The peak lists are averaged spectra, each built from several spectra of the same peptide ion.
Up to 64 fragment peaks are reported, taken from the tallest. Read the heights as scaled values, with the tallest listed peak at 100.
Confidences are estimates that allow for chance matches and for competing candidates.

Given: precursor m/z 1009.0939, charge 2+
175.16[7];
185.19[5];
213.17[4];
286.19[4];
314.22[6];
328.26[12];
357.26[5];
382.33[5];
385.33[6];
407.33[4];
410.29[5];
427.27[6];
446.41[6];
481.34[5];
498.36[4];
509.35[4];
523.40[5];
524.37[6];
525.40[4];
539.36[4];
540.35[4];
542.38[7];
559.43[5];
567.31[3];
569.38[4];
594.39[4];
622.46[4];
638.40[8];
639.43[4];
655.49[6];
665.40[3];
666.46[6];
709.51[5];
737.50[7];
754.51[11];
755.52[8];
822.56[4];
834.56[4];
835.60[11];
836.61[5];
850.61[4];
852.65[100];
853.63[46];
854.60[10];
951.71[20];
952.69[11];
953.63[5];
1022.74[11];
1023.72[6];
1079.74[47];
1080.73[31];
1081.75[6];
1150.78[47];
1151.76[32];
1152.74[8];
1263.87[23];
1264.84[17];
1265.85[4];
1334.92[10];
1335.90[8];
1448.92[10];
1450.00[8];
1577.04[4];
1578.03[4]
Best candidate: VLDLGANALAGAVPPVIGTLR
Assignment confidence: 99%
Alternative assignments: none
Mods: none
Elemental formula: C91H157N25O26
Backbone bonds with an ion: 16 of 20
Labelled peaks: 175.16 is y1 +R, 446.41 is y4 +GTL, 559.43 is y5 +I, 755.52 is y7 +PV, 852.65 is y8 +P, 951.71 is y9 +V, 1022.74 is y10 +A, 1079.74 is y11 +G, 1150.78 is y12 +A, 1263.87 is y13 +L, 1334.92 is y14 +A, 1448.92 is y15 +N, 1577.04 is y17 +GA, 213.17 is b2 +VL, 328.26 is b3 +D, 498.36 is b5 +LG, 569.38 is b6 +A, 754.51 is b8 +NA, 542.38 is y5-NH3, 834.56 is y8-H2O, 835.60 is y8-NH3, 481.34 is b5-NH3, 665.40 is b7-H2O, 666.46 is b7-NH3, 850.61 is b9-NH3, 185.19 is a2, 655.49 is a7, 836.61 is y8-NH3 13C, 853.63 is y8 13C, 952.69 is y9 13C, 1023.72 is y10 13C, 1080.73 is y11 13C, 1151.76 is y12 13C, 1264.84 is y13 13C, 1335.90 is y14 13C, 1450.00 is y15 13C, 1578.03 is y17 13C

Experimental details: Source organism: Zea mays. Fragmentation used: HCD. MS2 resolution: low (0.5 m/z tolerance).